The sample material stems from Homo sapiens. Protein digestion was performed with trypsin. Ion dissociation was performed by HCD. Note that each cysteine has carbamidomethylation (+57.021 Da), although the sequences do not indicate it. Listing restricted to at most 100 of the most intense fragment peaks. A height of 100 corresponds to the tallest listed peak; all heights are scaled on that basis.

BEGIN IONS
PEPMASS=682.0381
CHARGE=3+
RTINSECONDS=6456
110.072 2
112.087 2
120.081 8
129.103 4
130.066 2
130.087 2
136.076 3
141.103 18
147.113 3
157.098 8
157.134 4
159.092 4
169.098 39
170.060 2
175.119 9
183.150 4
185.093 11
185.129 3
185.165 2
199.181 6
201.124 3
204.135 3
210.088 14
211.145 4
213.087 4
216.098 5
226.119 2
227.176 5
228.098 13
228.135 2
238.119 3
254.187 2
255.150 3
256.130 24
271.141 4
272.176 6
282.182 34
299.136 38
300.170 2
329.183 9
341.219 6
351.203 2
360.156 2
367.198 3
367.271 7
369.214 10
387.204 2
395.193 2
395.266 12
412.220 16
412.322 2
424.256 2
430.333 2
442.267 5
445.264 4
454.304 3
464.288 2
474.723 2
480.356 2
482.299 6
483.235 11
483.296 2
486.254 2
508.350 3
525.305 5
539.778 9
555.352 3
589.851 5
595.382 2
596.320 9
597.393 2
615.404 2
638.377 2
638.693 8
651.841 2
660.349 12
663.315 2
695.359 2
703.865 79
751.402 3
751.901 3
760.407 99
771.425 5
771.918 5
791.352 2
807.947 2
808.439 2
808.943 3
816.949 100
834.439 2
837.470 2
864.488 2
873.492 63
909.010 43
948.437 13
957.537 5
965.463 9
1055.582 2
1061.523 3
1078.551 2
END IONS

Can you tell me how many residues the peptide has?
It contains 17 residues.

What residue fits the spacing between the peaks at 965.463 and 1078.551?
gap=113.088; residue=leucine or isoleucine (L/I); residue mass=113.084

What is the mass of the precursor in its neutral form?
Applying (m/z − 1.00728) × 3 yields 2043.092 Da.

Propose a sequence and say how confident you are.
1) (+43.01)-SPALLLSQLLPYMENRR: 0.99

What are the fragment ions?
112.09: Imm-R-NH3, 136.08: Imm-Y, 141.10: internal-PA-CO, 157.13: internal-AL-CO, 169.10: internal-PA, 175.12: y1, 183.15: internal-LP-CO, 185.13: internal-AL, 199.18: internal-LL-CO, 201.12: internal-LS, 210.09: b2-H2O, 211.15: internal-LP, 216.10: internal-SQ, 227.18: internal-LL, 228.10: b2, 271.14: a3, 282.18: internal-PAL, 299.14: b3, 329.18: internal-LSQ, 395.27: internal-PALL, 412.22: b4, 442.27: internal-LLSQ, 445.26: y3, 474.72: y7-NH3(2+), 483.24: y7(2+), 508.35: internal-PALLL, 525.31: b5, 539.78: y8(2+), 595.38: internal-PALLLS, 596.32: y9(2+), 638.69: y16(3+), 651.84: y10-NH3(2+), 660.35: y10(2+), 703.87: y11(2+), 751.40: y12-H2O(2+), 751.90: y12-NH3(2+), 760.41: y12(2+), 791.35: internal-PYMENR, 807.95: y13-H2O(2+), 808.44: y13-NH3(2+), 808.94: y13-NH3(2+) iso1, 816.95: y13(2+), 864.49: y14-H2O(2+), 873.49: y14(2+), 909.01: y15(2+), 948.44: y7-NH3, 957.54: y16(2+), 965.46: y7, 1061.52: y8-NH3, 1078.55: y8